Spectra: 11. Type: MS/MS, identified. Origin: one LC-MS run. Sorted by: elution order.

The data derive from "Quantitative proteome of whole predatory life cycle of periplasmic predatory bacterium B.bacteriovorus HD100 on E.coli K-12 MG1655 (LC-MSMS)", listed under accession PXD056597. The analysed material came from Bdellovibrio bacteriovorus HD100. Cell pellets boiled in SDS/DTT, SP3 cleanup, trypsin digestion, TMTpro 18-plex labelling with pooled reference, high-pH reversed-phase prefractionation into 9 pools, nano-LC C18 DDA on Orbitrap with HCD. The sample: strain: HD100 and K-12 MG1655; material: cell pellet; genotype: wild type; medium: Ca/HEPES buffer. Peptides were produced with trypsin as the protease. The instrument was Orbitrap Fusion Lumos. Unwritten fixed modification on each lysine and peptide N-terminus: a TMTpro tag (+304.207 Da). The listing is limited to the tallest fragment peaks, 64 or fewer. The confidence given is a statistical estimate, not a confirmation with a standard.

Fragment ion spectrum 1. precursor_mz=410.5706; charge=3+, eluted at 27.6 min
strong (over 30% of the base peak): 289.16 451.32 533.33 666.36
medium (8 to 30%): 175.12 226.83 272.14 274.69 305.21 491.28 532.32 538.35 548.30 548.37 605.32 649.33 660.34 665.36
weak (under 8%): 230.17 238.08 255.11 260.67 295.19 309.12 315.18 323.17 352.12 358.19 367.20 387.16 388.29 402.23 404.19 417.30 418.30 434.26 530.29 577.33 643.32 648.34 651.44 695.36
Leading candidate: EGGGSSK
Est. probability: 0.98
Alternatives: none in contention
Chemical formula: C39[13C]14H90N10[15N]4O18; Intensity explained: 26%; Cleavages seen: 6 of 6; Order not shown by the fragments: none
Annotation: {"y1": 451.32, "y2": 538.35, "b1": 434.26, "b2": 491.28, "b3": 548.30, "b4": 605.32, "y2-H2O^2+": 260.67, "b3-H2O": 530.29, "a4": 577.33, "cleaved tag": 305.21}

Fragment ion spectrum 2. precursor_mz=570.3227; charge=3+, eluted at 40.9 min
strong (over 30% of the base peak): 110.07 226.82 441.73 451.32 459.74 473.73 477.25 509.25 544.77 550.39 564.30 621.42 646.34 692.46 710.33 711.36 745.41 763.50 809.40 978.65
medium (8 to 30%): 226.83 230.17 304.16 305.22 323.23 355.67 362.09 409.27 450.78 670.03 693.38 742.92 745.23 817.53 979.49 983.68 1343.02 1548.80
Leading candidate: M[+15.9949]EEVHAAAVK
Est. probability: 0.99
Alternatives: none in contention
Chemical formula: C62[13C]14H127N15[15N]4O22S; Intensity explained: 59%; Cleavages seen: 7 of 9; Order not shown by the fragments: M1-E3
Annotation: {"y1": 451.32, "y2": 550.39, "y3": 621.42, "y4": 692.46, "y5": 763.50, "y6^2+": 450.78, "b3": 710.33, "b4": 809.40, "b5^2+": 473.73, "b6^2+": 509.25, "b7^2+": 544.77, "b3-CH4SO": 646.34, "b4-CH4SO": 745.41, "H immonium": 110.07, "cleaved tag": 305.22}

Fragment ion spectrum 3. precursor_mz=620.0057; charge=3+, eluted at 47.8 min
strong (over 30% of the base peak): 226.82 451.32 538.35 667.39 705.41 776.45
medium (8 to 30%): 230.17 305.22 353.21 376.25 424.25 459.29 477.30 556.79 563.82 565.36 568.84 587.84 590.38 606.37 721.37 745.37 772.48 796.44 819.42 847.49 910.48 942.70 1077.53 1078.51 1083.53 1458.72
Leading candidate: ATIDAATNEESK
Est. probability: 0.99
Alternatives: none in contention
Chemical formula: C66[13C]14H134N16[15N]4O29; Intensity explained: 53%; Cleavages seen: 11 of 11; Order not shown by the fragments: none
Annotation: {"y1": 451.32, "y2": 538.35, "y3": 667.39, "y4": 796.44, "y5": 910.48, "b1": 376.25, "b2": 477.30, "b3": 590.38, "b4": 705.41, "b5": 776.45, "b6": 847.49, "b2-H2O": 459.29, "cleaved tag": 305.22}

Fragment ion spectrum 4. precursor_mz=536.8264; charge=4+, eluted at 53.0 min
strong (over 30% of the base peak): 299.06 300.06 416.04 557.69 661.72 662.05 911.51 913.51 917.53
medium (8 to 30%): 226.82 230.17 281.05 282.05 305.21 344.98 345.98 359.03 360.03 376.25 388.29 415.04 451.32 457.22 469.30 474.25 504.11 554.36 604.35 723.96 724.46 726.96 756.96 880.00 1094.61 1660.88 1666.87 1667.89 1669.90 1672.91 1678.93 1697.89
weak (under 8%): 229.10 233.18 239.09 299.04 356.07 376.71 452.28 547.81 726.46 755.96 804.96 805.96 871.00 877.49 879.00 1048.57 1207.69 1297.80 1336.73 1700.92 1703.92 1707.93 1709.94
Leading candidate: AKELGMKPMAR
Est. probability: 0.90
Alternatives: none in contention
Chemical formula: C76[13C]21H169N19[15N]6O23S2; Intensity explained: 15%; Cleavages seen: 6 of 10; Order not shown by the fragments: M6-K7, P8-R11
Annotation: {"y4": 474.25, "y7": 1094.61, "y7^2+": 547.81, "y8": 1207.69, "y8^2+": 604.35, "y9": 1336.73, "b1": 376.25, "b3^2+": 469.30, "b5^2+": 554.36, "b7^3+": 557.69, "y4-NH3": 457.22, "cleaved tag": 305.21}

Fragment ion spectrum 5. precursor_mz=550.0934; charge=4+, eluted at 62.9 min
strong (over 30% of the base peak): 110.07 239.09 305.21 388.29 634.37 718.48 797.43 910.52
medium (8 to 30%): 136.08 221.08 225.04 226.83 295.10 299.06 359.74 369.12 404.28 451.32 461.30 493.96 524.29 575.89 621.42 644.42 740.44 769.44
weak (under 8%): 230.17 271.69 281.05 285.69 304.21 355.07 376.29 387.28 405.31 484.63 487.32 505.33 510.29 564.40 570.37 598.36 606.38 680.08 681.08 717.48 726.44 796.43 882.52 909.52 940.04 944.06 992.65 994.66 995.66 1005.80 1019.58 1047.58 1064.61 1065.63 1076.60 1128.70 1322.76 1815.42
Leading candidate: VTEYLHKPGIK
Est. probability: 0.99
Alternatives: none in contention
Chemical formula: C84[13C]21H172N18[15N]6O25; Intensity explained: 65%; Cleavages seen: 10 of 10; Order not shown by the fragments: none
Annotation: {"y1": 451.32, "y2": 564.40, "y3": 621.42, "y4": 718.48, "y4^2+": 359.74, "y5^2+": 575.89, "y6^2+": 644.42, "b1": 404.28, "b2": 505.33, "b3": 634.37, "b4": 797.43, "b5": 910.52, "b6": 1047.58, "b6^2+": 524.29, "b7^2+": 740.44, "b7^3+": 493.96, "b2-H2O": 487.32, "a1": 376.29, "a3": 606.38, "a4": 769.44, "a5": 882.52, "a6": 1019.58, "internal HK": 570.37, "H immonium": 110.07, "Y immonium": 136.08, "cleaved tag": 305.21}

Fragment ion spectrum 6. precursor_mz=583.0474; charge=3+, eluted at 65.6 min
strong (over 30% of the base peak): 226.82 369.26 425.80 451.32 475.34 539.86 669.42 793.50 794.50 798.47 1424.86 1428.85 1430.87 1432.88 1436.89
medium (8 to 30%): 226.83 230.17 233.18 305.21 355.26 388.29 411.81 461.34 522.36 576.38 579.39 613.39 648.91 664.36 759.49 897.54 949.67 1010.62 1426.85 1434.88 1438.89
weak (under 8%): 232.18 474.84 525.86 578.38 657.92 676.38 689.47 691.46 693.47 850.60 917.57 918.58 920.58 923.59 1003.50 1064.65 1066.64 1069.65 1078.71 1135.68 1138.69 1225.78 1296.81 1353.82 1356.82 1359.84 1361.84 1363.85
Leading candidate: KLVEFAK
Est. probability: 0.99
Alternatives: none in contention
Chemical formula: C64[13C]21H142N12[15N]6O19; Intensity explained: 35%; Cleavages seen: 6 of 6; Order not shown by the fragments: none
Annotation: {"y1": 451.32, "y2": 522.36, "y3": 669.42, "y4": 798.47, "y5": 897.54, "y6": 1010.62, "b1^2+": 369.26, "b2": 850.60, "b2^2+": 425.80, "b3": 949.67, "b3^2+": 475.34, "b4": 1078.71, "b4^2+": 539.86, "b5": 1225.78, "b5^2+": 613.39, "b6": 1296.81, "b6^2+": 648.91, "cleaved tag": 305.21}

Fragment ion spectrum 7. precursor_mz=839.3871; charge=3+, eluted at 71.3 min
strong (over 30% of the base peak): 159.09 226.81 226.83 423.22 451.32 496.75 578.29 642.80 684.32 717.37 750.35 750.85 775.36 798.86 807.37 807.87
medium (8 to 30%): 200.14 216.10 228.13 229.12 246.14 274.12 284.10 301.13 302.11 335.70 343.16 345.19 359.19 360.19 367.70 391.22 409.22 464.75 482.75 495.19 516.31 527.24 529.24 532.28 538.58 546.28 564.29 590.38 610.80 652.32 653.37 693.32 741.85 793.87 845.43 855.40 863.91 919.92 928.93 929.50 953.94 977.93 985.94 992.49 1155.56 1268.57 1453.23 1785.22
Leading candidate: M[+15.9949]AGHQFYETNNIEDWNLN
Est. probability: 0.99
Alternatives: none in contention
Chemical formula: C104[13C]7H159N27[15N]2O36S; Intensity explained: 63%; Cleavages seen: 12 of 17; Order not shown by the fragments: M1-H4, E13-D14, L17-N18
Annotation: {"y2": 246.14, "y3": 360.19, "b4": 717.37, "b4^2+": 359.19, "b5": 845.43, "b5^2+": 423.22, "b6": 992.49, "b6^2+": 496.75, "b7": 1155.56, "b7^2+": 578.29, "b8^2+": 642.80, "b9^2+": 693.32, "b10^2+": 750.35, "b11^2+": 807.37, "b12^2+": 863.91, "b14^2+": 985.94, "y2-H2O": 228.13, "y2-NH3": 229.12, "y3-NH3": 343.16, "y4-NH3": 529.24, "b3-CH4SO": 516.31, "b4-CH4SO": 653.37, "b9-H2O^2+": 684.32, "b11-NH3^2+": 798.86, "b12-NH3^2+": 855.40, "b13-NH3^2+": 919.92, "internal TN": 216.10, "internal DW-CO": 274.12, "internal WN": 301.13, "internal DW": 302.11, "W immonium": 159.09, "b10^2+ isotope": 750.85, "b11^2+ isotope": 807.87}

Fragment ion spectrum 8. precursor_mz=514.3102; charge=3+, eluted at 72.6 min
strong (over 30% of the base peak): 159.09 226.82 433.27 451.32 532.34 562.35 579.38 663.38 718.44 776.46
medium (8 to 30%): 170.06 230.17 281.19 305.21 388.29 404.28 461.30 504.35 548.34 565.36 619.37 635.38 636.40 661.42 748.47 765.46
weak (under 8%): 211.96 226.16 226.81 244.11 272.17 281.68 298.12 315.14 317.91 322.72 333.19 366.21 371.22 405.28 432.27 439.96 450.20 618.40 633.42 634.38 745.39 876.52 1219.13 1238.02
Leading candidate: QVMLWQK
Est. probability: 0.98
Alternatives: none in contention
Chemical formula: C59[13C]14H119N13[15N]4O16S; Intensity explained: 69%; Cleavages seen: 6 of 6; Order not shown by the fragments: none
Annotation: {"y1": 451.32, "y1^2+": 226.16, "y2": 579.38, "y3": 765.46, "b1": 433.27, "b2": 532.34, "b3": 663.38, "b4": 776.46, "y2-NH3": 562.35, "y2-NH3^2+": 281.68, "a1": 405.28, "a2": 504.35, "a3": 635.38, "a4": 748.47, "internal WQ": 315.14, "W immonium": 159.09, "cleaved tag": 305.21}

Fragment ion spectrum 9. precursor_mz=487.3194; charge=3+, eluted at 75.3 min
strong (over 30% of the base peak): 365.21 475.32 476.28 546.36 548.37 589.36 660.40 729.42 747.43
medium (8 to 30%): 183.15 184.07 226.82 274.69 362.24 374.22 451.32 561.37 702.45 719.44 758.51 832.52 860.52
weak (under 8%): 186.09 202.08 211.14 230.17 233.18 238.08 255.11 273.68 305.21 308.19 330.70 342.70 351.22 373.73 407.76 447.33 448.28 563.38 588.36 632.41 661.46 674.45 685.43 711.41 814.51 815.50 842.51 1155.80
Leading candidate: GNLIPLPK
Est. probability: 0.99
Alternatives: none in contention
Chemical formula: C56[13C]14H120N12[15N]4O16; Intensity explained: 28%; Cleavages seen: 6 of 7; Order not shown by the fragments: P5-L6
Annotation: {"y1": 451.32, "y2": 548.37, "y2^2+": 274.69, "y4": 758.51, "b1": 362.24, "b2": 476.28, "b3": 589.36, "b4": 702.45, "a2": 448.28, "a3": 561.37, "a4": 674.45, "cleaved tag": 305.21}

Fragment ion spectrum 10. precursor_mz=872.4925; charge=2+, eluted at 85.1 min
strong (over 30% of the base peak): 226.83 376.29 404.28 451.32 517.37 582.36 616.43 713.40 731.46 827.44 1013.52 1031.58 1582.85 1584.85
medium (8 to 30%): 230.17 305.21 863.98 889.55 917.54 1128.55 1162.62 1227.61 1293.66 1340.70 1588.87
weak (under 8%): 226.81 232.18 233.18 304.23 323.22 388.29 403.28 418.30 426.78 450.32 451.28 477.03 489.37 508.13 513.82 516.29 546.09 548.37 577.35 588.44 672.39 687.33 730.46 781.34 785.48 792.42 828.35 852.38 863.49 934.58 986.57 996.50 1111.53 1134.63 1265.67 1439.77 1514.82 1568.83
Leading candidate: VIVDWNMMK
Est. probability: 0.99
Alternatives: none in contention
Chemical formula: C67[13C]14H132N14[15N]4O19S2; Intensity explained: 74%; Cleavages seen: 8 of 8; Order not shown by the fragments: none
Annotation: {"y1": 451.32, "y2": 582.36, "y3": 713.40, "y4": 827.44, "y5": 1013.52, "y6": 1128.55, "y7": 1227.61, "y8": 1340.70, "b1": 404.28, "b2": 517.37, "b3": 616.43, "b4": 731.46, "b5": 917.54, "b6": 1031.58, "b7": 1162.62, "b8": 1293.66, "y5-NH3": 996.50, "y6-NH3": 1111.53, "a1": 376.29, "a2": 489.37, "a3": 588.44, "a5": 889.55, "a7": 1134.63, "a8": 1265.67, "p-H2O^2+": 863.49, "p-NH3^2+": 863.98, "cleaved tag": 305.21}

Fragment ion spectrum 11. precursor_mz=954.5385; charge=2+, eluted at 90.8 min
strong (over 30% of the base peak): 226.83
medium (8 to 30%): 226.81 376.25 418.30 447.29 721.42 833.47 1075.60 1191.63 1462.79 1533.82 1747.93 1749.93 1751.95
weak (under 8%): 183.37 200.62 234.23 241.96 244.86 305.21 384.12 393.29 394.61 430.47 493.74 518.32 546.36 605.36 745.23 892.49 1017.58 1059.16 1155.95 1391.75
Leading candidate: AAASIDALLSSAASLSR
Est. probability: 0.90
Alternatives: none in contention
Chemical formula: C75[13C]7H143N21[15N]2O28; Intensity explained: 25%; Cleavages seen: 7 of 16; Order not shown by the fragments: I5-D6, A7-L8, L9-S14, L15-R17
Annotation: {"y11": 1075.60, "b1": 376.25, "b2": 447.29, "b3": 518.32, "b4": 605.36, "b6": 833.47, "b8": 1017.58, "b14": 1533.82, "cleaved tag": 305.21}